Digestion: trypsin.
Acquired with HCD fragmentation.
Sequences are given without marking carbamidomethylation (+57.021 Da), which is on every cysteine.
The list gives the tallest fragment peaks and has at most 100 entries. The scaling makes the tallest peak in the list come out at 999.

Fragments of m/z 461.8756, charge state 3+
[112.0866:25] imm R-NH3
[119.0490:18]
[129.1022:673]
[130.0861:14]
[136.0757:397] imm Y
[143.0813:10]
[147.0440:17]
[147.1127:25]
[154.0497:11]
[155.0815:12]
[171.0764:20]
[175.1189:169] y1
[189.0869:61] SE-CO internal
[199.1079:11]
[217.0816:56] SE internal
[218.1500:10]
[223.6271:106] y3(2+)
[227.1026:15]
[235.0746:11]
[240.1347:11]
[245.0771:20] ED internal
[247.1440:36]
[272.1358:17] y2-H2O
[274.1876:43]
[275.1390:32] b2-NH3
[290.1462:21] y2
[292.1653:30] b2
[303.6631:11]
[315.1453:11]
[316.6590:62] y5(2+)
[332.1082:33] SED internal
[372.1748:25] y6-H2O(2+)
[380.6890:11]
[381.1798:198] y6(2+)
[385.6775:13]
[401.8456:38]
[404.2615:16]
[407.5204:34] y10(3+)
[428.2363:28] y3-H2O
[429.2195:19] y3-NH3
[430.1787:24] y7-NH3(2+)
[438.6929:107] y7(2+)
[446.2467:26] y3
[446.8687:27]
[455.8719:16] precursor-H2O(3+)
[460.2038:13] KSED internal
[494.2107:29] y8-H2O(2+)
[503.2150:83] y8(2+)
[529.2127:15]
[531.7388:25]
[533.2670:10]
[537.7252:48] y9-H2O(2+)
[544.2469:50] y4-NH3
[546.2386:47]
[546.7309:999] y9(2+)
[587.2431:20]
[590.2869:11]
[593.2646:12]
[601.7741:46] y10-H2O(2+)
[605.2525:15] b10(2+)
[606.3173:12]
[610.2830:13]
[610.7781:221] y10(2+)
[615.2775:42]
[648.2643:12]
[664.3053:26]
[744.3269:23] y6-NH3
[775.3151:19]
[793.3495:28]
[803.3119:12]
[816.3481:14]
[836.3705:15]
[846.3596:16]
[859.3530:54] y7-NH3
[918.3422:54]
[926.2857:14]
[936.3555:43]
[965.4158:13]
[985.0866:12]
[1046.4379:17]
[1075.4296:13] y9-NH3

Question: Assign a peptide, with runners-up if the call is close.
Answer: YKSEDEAN[Deamidated]RDR, probability 99%